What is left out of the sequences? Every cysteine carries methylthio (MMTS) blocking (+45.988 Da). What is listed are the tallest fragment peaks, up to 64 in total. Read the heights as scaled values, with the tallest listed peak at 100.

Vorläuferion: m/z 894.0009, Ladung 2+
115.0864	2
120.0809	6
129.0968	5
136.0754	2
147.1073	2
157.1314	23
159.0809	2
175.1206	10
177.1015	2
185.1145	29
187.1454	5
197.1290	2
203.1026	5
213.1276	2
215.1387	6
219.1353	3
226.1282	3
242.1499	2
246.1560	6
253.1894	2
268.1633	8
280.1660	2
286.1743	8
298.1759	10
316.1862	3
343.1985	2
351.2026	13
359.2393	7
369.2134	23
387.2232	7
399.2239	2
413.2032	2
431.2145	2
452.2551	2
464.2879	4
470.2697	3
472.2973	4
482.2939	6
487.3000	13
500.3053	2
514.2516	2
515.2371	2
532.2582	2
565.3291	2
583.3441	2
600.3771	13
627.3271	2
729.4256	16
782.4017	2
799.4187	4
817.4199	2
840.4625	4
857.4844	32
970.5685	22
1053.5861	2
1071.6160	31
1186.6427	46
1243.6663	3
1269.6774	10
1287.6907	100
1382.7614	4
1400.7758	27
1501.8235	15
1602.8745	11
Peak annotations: y1 +R at 175.1206, y3 +AL at 359.2393, y10 at 1186.6427, y11 +T at 1287.6907, y12 +I at 1400.7758, y13 +T at 1501.8235, b2 +TL at 215.1387, b3 +A at 286.1743, b4 +T at 387.2232, b5 +I at 500.3053, y11-H2O at 1269.6774, y12-H2O at 1382.7614, b2-H2O at 197.1290, b3-H2O at 268.1633, b4-H2O at 369.2134, b5-H2O at 482.2939, b6-H2O at 583.3441, a2 at 187.1454, int. TIT-H2O at 298.1759, int. TIT at 316.1862
Best match: TLATITRDAETRVALR
Estimated confidence: fairly confident
Chemical formula: C75H135N25O25 | Bond coverage: 7 of 15 | Source protein: Armadillo repeat-containing protein 3 isoform X1 (Armc3, A0AAD8LRM1) | Observed mass: 1785.987 Da

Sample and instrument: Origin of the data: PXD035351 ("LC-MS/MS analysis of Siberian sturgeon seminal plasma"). The sample is from Acipenser baerii. Digest: trypsin. Acquisition was done on Orbitrap Exploris 480.